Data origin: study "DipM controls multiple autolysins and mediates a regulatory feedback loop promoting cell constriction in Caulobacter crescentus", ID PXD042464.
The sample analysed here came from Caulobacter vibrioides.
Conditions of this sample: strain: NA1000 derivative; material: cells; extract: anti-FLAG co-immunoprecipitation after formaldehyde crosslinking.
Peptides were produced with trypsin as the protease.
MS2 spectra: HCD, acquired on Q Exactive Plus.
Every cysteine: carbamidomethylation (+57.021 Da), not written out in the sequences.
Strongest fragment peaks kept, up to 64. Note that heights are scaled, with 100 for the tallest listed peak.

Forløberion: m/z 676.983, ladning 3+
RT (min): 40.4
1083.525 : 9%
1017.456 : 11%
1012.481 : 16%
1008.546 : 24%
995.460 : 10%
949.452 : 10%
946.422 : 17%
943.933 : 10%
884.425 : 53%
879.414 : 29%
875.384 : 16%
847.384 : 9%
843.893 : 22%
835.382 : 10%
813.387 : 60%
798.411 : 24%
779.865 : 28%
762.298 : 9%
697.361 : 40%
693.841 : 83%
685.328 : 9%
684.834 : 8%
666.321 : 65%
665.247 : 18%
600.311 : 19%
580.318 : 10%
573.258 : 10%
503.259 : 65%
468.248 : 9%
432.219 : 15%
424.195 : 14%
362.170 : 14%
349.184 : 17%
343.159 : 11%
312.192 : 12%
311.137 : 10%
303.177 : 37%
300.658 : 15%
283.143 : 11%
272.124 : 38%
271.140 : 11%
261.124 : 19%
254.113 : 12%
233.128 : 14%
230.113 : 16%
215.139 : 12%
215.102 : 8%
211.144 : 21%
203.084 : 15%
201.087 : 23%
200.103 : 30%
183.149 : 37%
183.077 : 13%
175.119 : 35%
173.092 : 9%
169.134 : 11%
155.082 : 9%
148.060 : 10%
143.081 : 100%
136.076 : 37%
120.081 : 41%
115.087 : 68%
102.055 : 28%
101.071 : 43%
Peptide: AAEAQGDPIAAQAFYAEGAR, carrying a sodium ion in place of a proton (+21.982 Da) at an undetermined site
Estimated probability: 0.90
Organism: Caulobacter vibrioides
Peak assignments: 101.07 immonium Q, 102.06 immonium E, 115.09 a2, 120.08 immonium F, 136.08 immonium Y, 143.08 b2, 173.09 internal AE-CO, 175.12 y1, 183.08 internal AE-H2O, 183.15 internal PI-CO, 200.10 internal AQ, 201.09 internal AE, 211.14 internal PI, 254.11 b3-H2O, 271.14 internal AAQ, 272.12 b3, 283.14 internal FY-CO, 303.18 y3, 311.14 internal FY, 343.16 b4, 432.22 y4, 503.26 y5, 665.25 b7, 666.32 y6, 762.30 b8, 779.87 y15^2, 813.39 y7, 835.38 y16-NH3^2, 843.89 y16^2, 847.38 a9, 875.38 b9, 879.41 y17^2, 884.43 y8, 943.93 y18^2, 946.42 b10, 995.46 y9-NH3, 1012.48 y9, 1017.46 b11, 1083.53 y10